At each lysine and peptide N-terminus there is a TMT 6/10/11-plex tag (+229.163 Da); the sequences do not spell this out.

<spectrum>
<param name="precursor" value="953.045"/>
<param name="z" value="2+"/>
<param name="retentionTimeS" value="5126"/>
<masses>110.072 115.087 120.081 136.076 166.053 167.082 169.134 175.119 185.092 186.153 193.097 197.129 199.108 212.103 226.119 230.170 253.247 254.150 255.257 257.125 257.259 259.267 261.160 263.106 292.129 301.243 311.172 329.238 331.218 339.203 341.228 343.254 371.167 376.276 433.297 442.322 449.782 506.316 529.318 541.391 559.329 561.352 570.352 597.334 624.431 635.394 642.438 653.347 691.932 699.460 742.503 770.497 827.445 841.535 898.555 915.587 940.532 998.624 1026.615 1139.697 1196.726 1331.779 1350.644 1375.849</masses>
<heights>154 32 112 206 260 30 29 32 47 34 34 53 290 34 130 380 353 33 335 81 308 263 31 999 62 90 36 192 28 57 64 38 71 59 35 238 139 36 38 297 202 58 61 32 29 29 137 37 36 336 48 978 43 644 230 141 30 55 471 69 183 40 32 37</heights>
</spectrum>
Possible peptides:
1. VLVTGAAGQIGYALVPM[Oxidation] | favoured, 75%
2. VLVTGAAGQIGYALVP[Oxidation]M | outside chance, 25%
Too few site-determining ions to place the modification firmly.
Measured neutral mass: 1904.075 Da
Fragment annotation (first sequence): 136.076 (imm. Y), 166.053 (y1+), 169.134 (internal VP-CO), 197.129 (internal VP), 199.108 (y2-CH4SO+), 230.170 (intact tag), 257.125 (internal AGQ), 263.106 (y2+), 292.129 (internal GYA), 301.243 (a1+), 329.238 (b1+), 442.322 (b2+), 541.391 (b3+), 624.431 (b4-H2O+), 642.438 (b4+), 699.460 (b5+), 742.503 (a6+), 770.497 (b6+), 841.535 (b7+), 898.555 (b8+), 998.624 (a9+), 1026.615 (b9+), 1139.697 (b10+), 1196.726 (b11+)

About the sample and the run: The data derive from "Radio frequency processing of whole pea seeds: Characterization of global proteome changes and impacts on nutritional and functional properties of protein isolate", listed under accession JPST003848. Material from Lathyrus oleraceus subsp. oleraceus was analysed. Sample details: material: seed protein isolate. The peptides come from proteins digested with trypsin. Instrument: Q Exactive.